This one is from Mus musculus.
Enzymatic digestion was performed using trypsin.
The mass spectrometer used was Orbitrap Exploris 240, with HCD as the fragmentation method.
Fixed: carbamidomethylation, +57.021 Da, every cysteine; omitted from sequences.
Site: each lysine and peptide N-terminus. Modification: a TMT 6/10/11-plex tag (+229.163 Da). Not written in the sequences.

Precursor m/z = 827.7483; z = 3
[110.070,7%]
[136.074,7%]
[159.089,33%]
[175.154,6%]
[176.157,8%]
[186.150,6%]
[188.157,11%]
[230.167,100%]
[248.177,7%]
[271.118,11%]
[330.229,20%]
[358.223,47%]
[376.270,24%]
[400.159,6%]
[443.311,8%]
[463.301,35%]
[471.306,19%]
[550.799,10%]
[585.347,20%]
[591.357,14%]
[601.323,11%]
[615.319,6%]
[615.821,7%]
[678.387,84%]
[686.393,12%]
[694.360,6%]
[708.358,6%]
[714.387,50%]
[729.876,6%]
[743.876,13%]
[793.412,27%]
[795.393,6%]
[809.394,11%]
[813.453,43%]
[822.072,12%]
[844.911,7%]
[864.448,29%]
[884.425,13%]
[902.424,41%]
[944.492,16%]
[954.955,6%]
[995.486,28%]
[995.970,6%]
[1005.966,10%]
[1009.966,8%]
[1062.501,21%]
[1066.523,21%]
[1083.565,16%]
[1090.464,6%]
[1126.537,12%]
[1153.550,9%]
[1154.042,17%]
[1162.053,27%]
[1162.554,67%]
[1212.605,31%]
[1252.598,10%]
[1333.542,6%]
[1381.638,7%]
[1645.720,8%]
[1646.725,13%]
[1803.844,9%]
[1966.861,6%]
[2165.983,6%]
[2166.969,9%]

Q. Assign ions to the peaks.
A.
376.270: y1 +K
463.301: y2 +S
591.357: y3 +Q
678.387: y4 +S
793.412: y5 +D
864.448: y6 +A
995.486: y7 +M
1066.523: y8 +A
1252.598: y9 +W
1381.638: y10 +E
884.425: y13++ +VMR
1005.966: y15++ +NE
1062.501: y16++ +I
358.223: b1 +Q
471.306: b2 +I
585.347: b3 +N
714.387: b4 +E
813.453: b5 +V
944.492: b6 +M
550.799: b7++ +R
615.319: b8++ +E
708.358: b9++ +W
743.876: b10++ +A
809.394: b11++ +M
844.911: b12++ +A
1803.844: b13 +D
902.424: b13++
1009.966: b15++ +SQ
1083.565: b7-NH3
1212.605: b8-NH3
330.229: a1
443.311: a2
686.393: a4
822.072: precursor-NH3+++
159.089: immonium W
230.167: whole tag
615.821: b8++ isotope

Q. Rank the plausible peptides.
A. {"QINEVMREWAMADSQSK": "99%"}